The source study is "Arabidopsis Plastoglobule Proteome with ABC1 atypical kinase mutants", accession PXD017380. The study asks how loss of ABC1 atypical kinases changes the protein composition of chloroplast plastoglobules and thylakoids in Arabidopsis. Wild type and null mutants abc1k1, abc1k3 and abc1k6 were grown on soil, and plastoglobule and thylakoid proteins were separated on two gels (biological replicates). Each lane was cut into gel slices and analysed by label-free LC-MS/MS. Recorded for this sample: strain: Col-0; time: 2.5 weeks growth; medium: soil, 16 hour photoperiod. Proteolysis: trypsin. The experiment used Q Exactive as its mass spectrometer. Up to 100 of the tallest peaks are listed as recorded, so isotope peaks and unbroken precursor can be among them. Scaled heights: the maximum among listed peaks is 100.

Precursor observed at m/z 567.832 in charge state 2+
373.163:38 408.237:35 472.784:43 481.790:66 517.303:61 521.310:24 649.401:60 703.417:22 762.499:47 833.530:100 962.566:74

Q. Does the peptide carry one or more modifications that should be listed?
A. None.

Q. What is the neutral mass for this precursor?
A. 1133.649 Da, obtained as 2 × (m/z − 1.00728).

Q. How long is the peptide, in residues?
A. A total of 11 residues.

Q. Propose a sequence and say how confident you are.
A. TAEAIKLFGGK - 99%

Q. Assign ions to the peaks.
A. {"521.310": "y5", "649.401": "y6", "762.499": "y7", "833.530": "y8", "962.566": "y9", "481.790": "y9^2+", "517.303": "y10^2+", "472.784": "y9-18^2+"}

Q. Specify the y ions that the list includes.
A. y5, y6, y7, y8, y9 and y10.

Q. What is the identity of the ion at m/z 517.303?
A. m/z 517.303 is y10^2+: the last 10 residues (AEAIKLFGGK), charge 2+.

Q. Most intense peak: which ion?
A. Ion y8 is the peak at m/z 833.530: the last 8 residues (AIKLFGGK), charge 1+.